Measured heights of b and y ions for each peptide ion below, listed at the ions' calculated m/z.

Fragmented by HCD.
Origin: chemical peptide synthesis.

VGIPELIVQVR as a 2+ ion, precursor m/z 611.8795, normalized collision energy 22
157.097 1 b2
175.119 1 y1
270.181 6 b3
274.187 1 y2
367.234 1 b4
402.246 1 y3
477.293 100 y8²⁺
496.277 1 b5
501.314 4 y4
533.835 4 y9²⁺
562.345 1 y10²⁺
609.361 2 b6
614.398 3 y5
722.445 1 b7
727.482 2 y6
821.513 1 b8
856.525 1 y7
949.572 1 b9
953.578 17 y8
1048.640 1 b10
1066.662 1 y9
1123.683 1 y10

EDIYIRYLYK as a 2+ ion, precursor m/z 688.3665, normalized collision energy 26
147.113 31 y1
245.077 26 b2
310.176 41 y2
358.161 18 b3
423.260 5 y3
477.240 5 b7²⁺
509.790 9 y7²⁺
521.224 7 b4
533.782 3 b8²⁺
566.332 100 y8²⁺
586.324 6 y4
615.314 2 b9²⁺
623.845 19 y9²⁺
634.308 2 b5
742.425 18 y5
790.409 7 b6
855.509 22 y6
953.473 10 b7
1018.572 34 y7
1066.557 46 b8
1131.656 7 y8
1229.620 35 b9
1246.683 2 y9

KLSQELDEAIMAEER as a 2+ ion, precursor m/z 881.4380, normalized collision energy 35
175.119 100 y1
242.186 23 b2
304.162 48 y2
329.218 8 b3
504.241 18 y4
586.320 10 b5
635.282 18 y5
699.404 10 b6
748.366 16 y6
814.430 8 b7
817.391 21 y14²⁺
819.403 28 y7
948.445 50 y8
1014.510 10 b9
1063.472 43 y9
1176.557 43 y10
1305.599 23 y11
1520.690 14 y13

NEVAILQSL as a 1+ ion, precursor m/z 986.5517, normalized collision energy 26
132.102 1 y1
219.134 1 y2
244.093 15 b2
343.161 32 b3
347.193 10 y3
414.198 100 b4
460.277 10 y4
527.282 90 b5
573.361 8 y5
640.366 39 b6
644.398 7 y6
743.466 3 y7
768.425 13 b7
855.457 14 b8

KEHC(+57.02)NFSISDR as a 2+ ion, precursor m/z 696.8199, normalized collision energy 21
175.119 29 y1
258.145 8 b2
377.178 7 y3
395.204 13 b3
555.234 7 b4
568.251 100 y9²⁺
577.294 8 y5
632.772 59 y10²⁺
669.277 6 b5
724.362 4 y6
816.346 7 b6
838.405 8 y7
998.436 22 y8
1016.462 8 b8
1135.495 17 y9
1218.521 26 b10
1264.537 5 y10

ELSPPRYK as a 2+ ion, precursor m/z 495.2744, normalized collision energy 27
147.113 4 y1
243.134 33 b2
282.169 1 y4²⁺
310.176 2 y2
330.166 10 b3
330.695 76 y5²⁺
374.211 80 y6²⁺
427.219 1 b4
430.753 8 y7²⁺
466.277 4 y3
563.330 33 y4
660.383 100 y5
680.373 1 b6
747.415 94 y6
843.436 3 b7
860.499 1 y7

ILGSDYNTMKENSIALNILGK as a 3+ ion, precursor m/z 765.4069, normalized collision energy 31
147.113 8 y1
204.134 28 y2
227.175 49 b2
284.197 7 b3
317.218 33 y3
430.302 8 y4
486.256 2 b5
544.345 20 y5
650.385 4 y12²⁺
657.429 15 y6
715.905 2 y13²⁺
727.335 2 b13²⁺
728.466 36 y7
766.429 20 y14²⁺
823.451 8 y15²⁺
841.551 11 y8
904.982 16 y16²⁺
928.583 9 y9
962.496 8 y17²⁺
1006.012 9 y18²⁺
1034.523 100 y19²⁺
1042.625 9 y10
1091.065 26 y20²⁺
1171.668 16 y11
1299.763 9 y12
1430.804 4 y13